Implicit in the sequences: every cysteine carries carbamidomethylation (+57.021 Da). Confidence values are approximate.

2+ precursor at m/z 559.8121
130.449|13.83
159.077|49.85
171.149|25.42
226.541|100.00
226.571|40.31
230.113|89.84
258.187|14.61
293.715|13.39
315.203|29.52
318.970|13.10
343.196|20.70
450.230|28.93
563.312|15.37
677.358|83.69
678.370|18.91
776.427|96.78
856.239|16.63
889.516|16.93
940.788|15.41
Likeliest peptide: TGAIVNISSTR
Posterior probability: 0.99
Chemical formula: C46H83N15O17
Monoisotopic mass: 1117.6091 Da
Mass error: +0.5 ppm
Backbone bonds with an ion: 6 of 10
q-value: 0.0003
Protein match: NAD(P)-dependent dehydrogenase, short-chain alcohol dehydrogenase family (SAMN02745226_01813, A0A1M7TC34)
Order taken from the database: T1-G2, S8-R11
Assignments: b2 = 159.077, b3 = 230.113, a4 = 315.203, b4 = 343.196, y4 = 450.230, y5 = 563.312, y6 = 677.358, y7 = 776.427, y8 = 889.516

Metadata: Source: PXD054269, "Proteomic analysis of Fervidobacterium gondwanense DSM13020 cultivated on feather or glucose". Material from Fervidobacterium gondwanense DSM 13020 was analysed. The sample: strain: DSM 13020; genome: CP126501. Proteins were subjected to digestion with trypsin. Acquisition instrument: Orbitrap Exploris 480.